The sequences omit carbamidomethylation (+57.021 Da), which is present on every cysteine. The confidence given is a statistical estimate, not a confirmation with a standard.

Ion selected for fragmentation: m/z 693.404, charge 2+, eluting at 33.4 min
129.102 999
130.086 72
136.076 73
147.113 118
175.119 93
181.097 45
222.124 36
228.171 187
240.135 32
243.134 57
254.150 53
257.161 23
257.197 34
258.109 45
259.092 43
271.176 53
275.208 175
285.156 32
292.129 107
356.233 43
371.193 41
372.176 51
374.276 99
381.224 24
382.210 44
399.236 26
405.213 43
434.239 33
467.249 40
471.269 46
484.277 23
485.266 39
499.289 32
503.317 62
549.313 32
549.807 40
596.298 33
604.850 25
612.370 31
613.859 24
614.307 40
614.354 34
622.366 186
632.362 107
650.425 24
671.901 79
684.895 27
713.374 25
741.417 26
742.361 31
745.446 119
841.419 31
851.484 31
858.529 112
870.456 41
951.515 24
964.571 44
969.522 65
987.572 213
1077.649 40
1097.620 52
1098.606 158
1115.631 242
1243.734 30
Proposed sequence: (carb)-VKQELLEEVKK (confidence 0.99)
Molecular formula: C61H108N16O20
Bond coverage: 10 of 10
Protein's organism: Homo sapiens
Precursor neutral mass: 1384.793 Da
Residues the ladder does not order: none
Peak assignments:
y1-H2O: 129.102
y9: 1115.631
y8: 987.572
internal-VK: 228.171
y10^2: 622.366
y2: 275.208
y9-NH3: 1098.606
y6: 745.446
y1: 147.113
y7: 858.529
y5: 632.362
y3: 374.276
y1-NH3: 130.086
y4: 503.317
internal-EL: 243.134
b2-NH3: 254.150
b2: 271.176
y9-H2O: 1097.620
internal-LEE: 372.176
internal-QE: 258.109
b3-NH3: 382.210
internal-EE: 259.092
internal-QEL: 371.193
y9-NH3^2: 549.807
y5-H2O: 614.354
y2-H2O: 257.197
internal-KQEL: 499.289
y9-H2O^2: 549.313
y10: 1243.734
prec-NH3^2: 684.895
b3: 399.236
b3-H2O: 381.224
y10-NH3^2: 613.859
internal-KQ: 257.161
internal-QELL: 484.277

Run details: Sample origin: Homo sapiens. The sample: clinical group: histologically normal; time: adult; material: natural killer cells; extract: basic reversed-phase peptide fractionation; method: basic reversed-phase fractionation, LTQ Orbitrap Elite; fraction: 23. Protein cleavage by trypsin. Note that fragmentation was by HCD.